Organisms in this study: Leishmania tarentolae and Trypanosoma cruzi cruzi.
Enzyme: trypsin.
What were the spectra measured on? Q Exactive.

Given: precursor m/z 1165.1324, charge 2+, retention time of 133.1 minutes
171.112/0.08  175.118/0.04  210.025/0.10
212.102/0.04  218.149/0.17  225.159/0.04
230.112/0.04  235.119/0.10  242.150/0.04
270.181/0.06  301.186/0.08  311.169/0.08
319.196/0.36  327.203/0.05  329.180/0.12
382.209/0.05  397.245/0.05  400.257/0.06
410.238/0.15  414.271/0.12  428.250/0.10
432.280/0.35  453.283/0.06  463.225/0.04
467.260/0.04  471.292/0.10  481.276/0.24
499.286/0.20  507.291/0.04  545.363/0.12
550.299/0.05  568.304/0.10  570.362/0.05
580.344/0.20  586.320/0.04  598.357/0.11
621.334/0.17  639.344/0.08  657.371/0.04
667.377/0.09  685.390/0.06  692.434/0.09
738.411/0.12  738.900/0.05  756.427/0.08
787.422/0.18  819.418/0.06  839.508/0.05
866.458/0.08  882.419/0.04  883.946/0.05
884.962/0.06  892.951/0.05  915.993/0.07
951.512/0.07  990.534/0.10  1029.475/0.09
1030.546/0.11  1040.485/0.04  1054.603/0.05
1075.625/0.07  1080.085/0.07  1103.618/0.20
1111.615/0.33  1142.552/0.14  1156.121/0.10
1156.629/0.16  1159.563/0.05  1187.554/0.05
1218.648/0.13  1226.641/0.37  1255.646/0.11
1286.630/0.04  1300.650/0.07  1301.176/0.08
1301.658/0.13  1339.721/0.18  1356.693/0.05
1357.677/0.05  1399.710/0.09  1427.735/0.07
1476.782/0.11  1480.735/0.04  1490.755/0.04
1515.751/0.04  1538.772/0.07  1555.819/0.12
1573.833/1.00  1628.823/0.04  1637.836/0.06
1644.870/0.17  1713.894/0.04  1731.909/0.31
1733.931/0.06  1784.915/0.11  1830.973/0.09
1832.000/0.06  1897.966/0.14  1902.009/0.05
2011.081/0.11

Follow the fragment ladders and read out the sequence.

The uncharged mass of the precursor at m/z 1165.1324 (2+) is 2328.250 Da.

y ions in order from the C-terminus, measured from water plus a proton (19.018):
y2 218.149: +199.131 = possibly A + K (order not shown)
y3 319.196: +101.047 = T
y4 432.280: +113.084 = L/I
y5 545.363: +113.083 = L/I
y6 692.434: +147.071 = F
y7 839.508: +147.074 = F
y9 1054.603: +215.095 = possibly N + T, or Q + S (order not shown)
y10 1111.615: +57.012 = G
y11 1226.641: +115.026 = tentatively D
y12 1339.721: +113.080 = L/I
y13 1476.782: +137.061 = H
y14 1573.833: +97.051 = P
y15 1644.870: +71.037 = A
y16 1731.909: +87.039 = S
y17 1830.973: +99.064 = V
y18 1902.009: +71.036 = A
Last y -> MH+ (whole peptide): 427.25 = an open gap

b ladder, read from the N-terminal end, beginning with a proton (1.007):
b2 171.112: +170.105 = possibly A + V, or G + L/I (order not shown)
b3 270.181: +99.069 = V
b4 327.203: +57.022 = G
b5 428.250: +101.047 = T
b6 499.286: +71.036 = A
b7 598.357: +99.071 = V
b8 685.390: +87.033 = S
b9 756.427: +71.037 = A
b11 990.534: +234.107 = possibly A + Y, or F + S, or H + P (order not shown)
b12 1103.618: +113.084 = L/I
b13 1218.648: +115.030 = tentatively D
b? 1490.755: +272.107 = an open gap
b? 1637.836: +147.081 = F
b? 1784.915: +147.079 = F
b? 2011.081: +226.166 = tentatively L/I + L/I
Step from the last b ion to MH+ less water: 300.17 = an open gap

These singly charged ions give only part of the sequence: {170.105}VGTAVSAPHL{115.030}G{215.095}FFLLT{199.131}. Any L could be I.

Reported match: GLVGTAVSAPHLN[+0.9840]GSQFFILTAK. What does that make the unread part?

170.105 Da is GL, whose residues add up to 170.106.
115.030 Da is N[+0.9840], whose residues add up to 115.027.
215.095 Da is SQ, whose residues add up to 215.091.
199.131 Da is AK, whose residues add up to 199.132.
Whole peptide: calculated 2328.248 Da, measured 2328.250.

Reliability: 0.99
Peaks accounted for: y2 = 218.149; y3 = 319.196; y4 = 432.280; y5 = 545.363; y6 = 692.434; y7 = 839.508; y9 = 1054.603; y10 = 1111.615; y11 = 1226.641; y12 = 1339.721; y13 = 1476.782; y13^2+ = 738.900; y14 = 1573.833; y14^2+ = 787.422; y15 = 1644.870; y16 = 1731.909; y16^2+ = 866.458; y17 = 1830.973; y17^2+ = 915.993; y18 = 1902.009; y18^2+ = 951.512; y20^2+ = 1030.546; y21^2+ = 1080.085; b2 = 171.112; b3 = 270.181; b4 = 327.203; b5 = 428.250; b6 = 499.286; b7 = 598.357; b8 = 685.390; b9 = 756.427; b11 = 990.534; b12 = 1103.618; b13 = 1218.648; b16 = 1490.755; b17 = 1637.836; b17^2+ = 819.418; b18 = 1784.915; b18^2+ = 892.951; b19 = 1897.966; b20 = 2011.081; y3-H2O = 301.186; y4-H2O = 414.271; y14-H2O = 1555.819; y16-H2O = 1713.894; b5-H2O = 410.238; b6-H2O = 481.276; b7-H2O = 580.344; b8-H2O = 667.377; b9-H2O = 738.411; b18-H2O^2+ = 883.946; a5 = 400.257; a6 = 471.292; a7 = 570.362; a12 = 1075.625; parent-H2O^2+ = 1156.121; parent-NH3^2+ = 1156.629; int. GTA-H2O = 212.102; int. GTA = 230.112; int. PH = 235.119; int. VGTA = 329.180